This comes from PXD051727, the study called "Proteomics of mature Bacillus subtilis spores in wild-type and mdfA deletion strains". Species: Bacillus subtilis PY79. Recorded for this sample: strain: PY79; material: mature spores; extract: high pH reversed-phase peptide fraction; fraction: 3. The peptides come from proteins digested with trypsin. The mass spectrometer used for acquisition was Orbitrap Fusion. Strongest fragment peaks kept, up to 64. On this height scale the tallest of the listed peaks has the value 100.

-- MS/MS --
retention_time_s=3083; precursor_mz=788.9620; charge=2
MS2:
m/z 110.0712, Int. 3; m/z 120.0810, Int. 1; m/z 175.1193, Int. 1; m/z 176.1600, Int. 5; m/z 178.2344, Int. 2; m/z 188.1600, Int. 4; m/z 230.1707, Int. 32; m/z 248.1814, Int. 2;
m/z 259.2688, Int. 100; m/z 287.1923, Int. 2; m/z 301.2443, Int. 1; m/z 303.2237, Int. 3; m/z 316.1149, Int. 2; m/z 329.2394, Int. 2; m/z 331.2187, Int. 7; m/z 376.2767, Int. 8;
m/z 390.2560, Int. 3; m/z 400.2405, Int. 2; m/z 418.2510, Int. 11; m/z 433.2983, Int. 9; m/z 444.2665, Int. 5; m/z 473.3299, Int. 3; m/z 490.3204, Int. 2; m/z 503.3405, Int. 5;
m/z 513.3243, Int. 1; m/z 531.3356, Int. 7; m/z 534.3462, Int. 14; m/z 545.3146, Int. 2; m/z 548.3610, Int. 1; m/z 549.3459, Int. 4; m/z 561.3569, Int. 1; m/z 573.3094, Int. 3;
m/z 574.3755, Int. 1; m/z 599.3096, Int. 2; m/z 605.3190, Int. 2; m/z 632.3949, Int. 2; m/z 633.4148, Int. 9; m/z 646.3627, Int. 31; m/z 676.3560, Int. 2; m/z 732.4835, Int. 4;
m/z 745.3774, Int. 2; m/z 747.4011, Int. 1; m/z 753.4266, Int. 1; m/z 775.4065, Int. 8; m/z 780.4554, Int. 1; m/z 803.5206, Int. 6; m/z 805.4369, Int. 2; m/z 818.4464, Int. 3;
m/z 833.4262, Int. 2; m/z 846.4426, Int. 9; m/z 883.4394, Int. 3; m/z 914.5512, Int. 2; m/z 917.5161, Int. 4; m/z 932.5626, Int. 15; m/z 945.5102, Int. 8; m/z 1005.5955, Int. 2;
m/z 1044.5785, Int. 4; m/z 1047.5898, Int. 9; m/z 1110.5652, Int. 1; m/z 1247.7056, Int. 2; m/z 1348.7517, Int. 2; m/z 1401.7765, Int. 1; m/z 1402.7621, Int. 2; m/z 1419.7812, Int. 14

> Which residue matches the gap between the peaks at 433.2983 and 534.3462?
A gap of 101.0479 fits threonine (T), residue mass 101.0477.

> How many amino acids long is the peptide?
Its length is 11 residues.

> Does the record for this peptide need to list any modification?
The answer is yes: a TMT 6/10/11-plex tag on the N-terminus and a TMT 6/10/11-plex tag on K11.

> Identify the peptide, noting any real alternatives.
[TMT6plex]-TSLNEAVVTGK[TMT6plex] [very likely]

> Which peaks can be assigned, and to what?
376.2767 = y1, 433.2983 = y2, 534.3462 = y3, 633.4148 = y4, 732.4835 = y5, 803.5206 = y6, 932.5626 = y7, 331.2187 = b1, 418.2510 = b2, 531.3356 = b3, 914.5512 = y7-H2O, 400.2405 = b2-H2O, 513.3243 = b3-H2O, 303.2237 = a1, 390.2560 = a2, 503.3405 = a3, 780.4554 = precursor-NH3++, 230.1707 = cleaved tag

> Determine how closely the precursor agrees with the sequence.
The m/z calculates to 788.9692, so the error is -9.1 ppm.

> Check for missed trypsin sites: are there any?
No missed sites.